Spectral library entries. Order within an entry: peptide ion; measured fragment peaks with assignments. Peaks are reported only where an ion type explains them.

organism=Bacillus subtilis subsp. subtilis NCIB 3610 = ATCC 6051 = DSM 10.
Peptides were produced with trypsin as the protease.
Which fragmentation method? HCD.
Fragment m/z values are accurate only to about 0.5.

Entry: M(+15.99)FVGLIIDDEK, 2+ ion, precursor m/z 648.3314
BEGIN PEAKS
1002.43:0.35 <b9-H2O>
902.36:0.59 <y8>
732.21:0.25 <y6>
620.13:0.22 <y5 13C>
619.21:0.43 <y5>
506.28:0.45 <y4>
394.14:0.66 <b3>
391.12:0.30 <y3>
295.06:0.72 <b2>
276.10:0.40 <y2>
267.08:1.00 <a2>
END PEAKS
P(correct): 99%

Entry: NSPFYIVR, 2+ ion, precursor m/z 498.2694
BEGIN PEAKS
795.43:0.28 <y6 13C>
794.37:1.00 <y6>
777.34:0.03 <y6-NH3>
698.31:0.16 <y5 13C>
697.31:0.56 <y5>
609.25:0.03 <b5>
551.27:0.13 <y4 13C>
550.26:0.71 <y4>
397.91:0.88 <y6++>
388.17:0.05 <y3 13C>
387.21:0.19 <y3>
299.16:0.02 <b3>
274.15:0.12 <y2>
257.19:0.05 <y2-NH3>
202.10:0.13 <b2>
END PEAKS
P(correct): 99%

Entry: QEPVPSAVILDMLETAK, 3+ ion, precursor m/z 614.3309
BEGIN PEAKS
1033.39:0.25 <y9>
920.33:0.76 <y8>
809.29:0.19 <b8 13C>
808.28:1.00 <b8>
807.26:0.95 <y7>
790.25:0.15 <y7-NH3 or b8-H2O>
710.34:0.11 <b7 13C>
709.33:0.62 <b7>
692.30:0.47 <y6>
561.20:0.23 <y5>
461.02:0.11 <b9++ or y8++>
454.06:0.13 <b4>
449.22:0.08 <y4 13C>
448.28:0.22 <y4>
437.11:0.11 <b4-NH3>
430.09:0.09 <y4-H2O>
404.87:0.23 <b8++>
356.05:0.08 <b3 13C>
355.13:0.34 <b3>
327.15:0.09 <a3>
319.22:0.21 <y3>
218.07:0.07 <y2>
END PEAKS
P(correct): 99%

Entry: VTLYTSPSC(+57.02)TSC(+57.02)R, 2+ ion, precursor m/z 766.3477
BEGIN PEAKS
1056.24:0.32 <y9 13C>
1055.30:0.63 <y9>
955.24:0.16 <y8 13C>
954.28:0.59 <y8>
867.47:1.00 <y7>
770.10:0.05 <y6>
449.23:0.07 <a4>
434.28:0.10 <y7++>
334.96:0.07 <y2>
296.28:0.44 <b3-H2O>
201.07:0.15 <b2>
END PEAKS
P(correct): 99%

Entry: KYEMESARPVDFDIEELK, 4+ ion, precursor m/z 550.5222
BEGIN PEAKS
785.17:0.67 <b13++>
746.32:0.20 <y6>
727.46:0.18 <b12++>
654.03:1.00 <b11++>
632.25:0.07 <y5 13C>
631.22:0.33 <y5>
519.28:0.11 <y4 13C>
518.21:0.56 <y4>
500.21:0.15 <y4-H2O>
421.18:0.13 <b3>
403.15:0.12 <b3-H2O>
389.17:0.08 <y3>
316.22:0.07 <y5++>
292.10:0.08 <b2>
275.16:0.08 <b2-NH3>
260.18:0.25 <y2>
243.12:0.17 <y2-NH3>
242.14:0.09 <y2-H2O>
211.15:0.09 <b3++>
END PEAKS
P(correct): 99%

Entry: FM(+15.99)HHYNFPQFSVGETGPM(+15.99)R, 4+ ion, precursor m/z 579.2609
BEGIN PEAKS
994.24:0.41 <b7 13C>
993.31:0.54 <b7>
763.32:0.87 <y7>
726.91:0.47 <b11++>
683.37:0.41 <b10++>
609.60:0.81 <b9++>
577.26:0.78 <y5>
545.95:0.71 <b8++>
497.29:1.00 <b7++>
476.27:0.69 <y4>
419.16:0.54 <y3>
285.09:0.35 <b4++>
END PEAKS
P(correct): 99%